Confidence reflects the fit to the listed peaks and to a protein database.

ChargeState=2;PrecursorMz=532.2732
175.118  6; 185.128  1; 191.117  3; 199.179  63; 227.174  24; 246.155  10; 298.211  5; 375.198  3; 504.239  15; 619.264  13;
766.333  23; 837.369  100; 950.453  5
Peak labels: y7 837.369, a2 199.179, b2 227.174, y6 766.333, y4 504.239, y5 619.264, y2 246.155, y1 175.118, b3 298.211, y8 950.453, y3 375.198, internal IA 185.128
Assignment: LIAFN[Deamidated]EEAR 0.99
Modifications: deamidation on N5 | Molecular formula: C47H74N12O16 | Monoisotopic mass: 1062.5346 Da | Precursor error: -2.6 ppm | Intensity explained: 99% | Cleavages seen: 8 of 8 | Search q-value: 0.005 | Measured neutral mass: 1062.532 Da | Residues whose order the peaks leave open: none

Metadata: Calculus demineralized in EDTA, SP3 protocol (GuHCl, TCEP, CAA, magnetic beads), trypsin digestion, C18 StageTip desalting; nanoACQUITY C18 HSS T3 nanoLC, Q Exactive DDA top-12 HCD, positive mode. Recorded for this sample: extract: SP3 protein extraction, tryptic peptides. The digesting enzyme was trypsin. Acquisition instrument: Q Exactive.